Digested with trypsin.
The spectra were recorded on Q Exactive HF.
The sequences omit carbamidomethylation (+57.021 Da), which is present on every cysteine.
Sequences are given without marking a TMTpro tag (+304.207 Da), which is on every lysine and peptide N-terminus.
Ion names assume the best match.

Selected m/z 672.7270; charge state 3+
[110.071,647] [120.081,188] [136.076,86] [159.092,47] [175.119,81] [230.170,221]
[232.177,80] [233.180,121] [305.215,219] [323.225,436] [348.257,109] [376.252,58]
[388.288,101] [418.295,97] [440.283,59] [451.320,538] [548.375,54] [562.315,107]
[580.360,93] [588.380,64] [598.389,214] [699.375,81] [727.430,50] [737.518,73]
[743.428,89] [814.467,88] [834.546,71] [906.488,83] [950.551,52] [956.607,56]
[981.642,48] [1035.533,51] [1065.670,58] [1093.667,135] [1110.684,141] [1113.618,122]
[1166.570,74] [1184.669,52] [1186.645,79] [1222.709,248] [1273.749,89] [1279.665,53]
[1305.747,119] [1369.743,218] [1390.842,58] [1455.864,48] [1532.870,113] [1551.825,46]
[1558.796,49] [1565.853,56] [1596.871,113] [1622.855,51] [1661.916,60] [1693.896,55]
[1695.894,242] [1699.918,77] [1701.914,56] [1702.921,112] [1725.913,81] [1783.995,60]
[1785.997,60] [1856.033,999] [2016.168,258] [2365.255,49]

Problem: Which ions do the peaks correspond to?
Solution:
y1: 451.32
y2: 580.36
y3: 743.43
y4: 906.49
y5: 1035.53
y6: 1166.57
y7: 1279.67
b1: 737.52
b3: 981.64
b4: 1110.68
b5: 1273.75
b7: 1565.85
b4-NH3: 1093.67
precursor: 2016.17
immonium Y: 136.08
cleaved tag: 305.22

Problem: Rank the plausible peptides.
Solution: KIMEYYEK
Estimated probability: 99%

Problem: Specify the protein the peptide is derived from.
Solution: V-type proton ATPase subunit E 1 (Atp6v1e1, Q6PCU2), residues 52 to 59.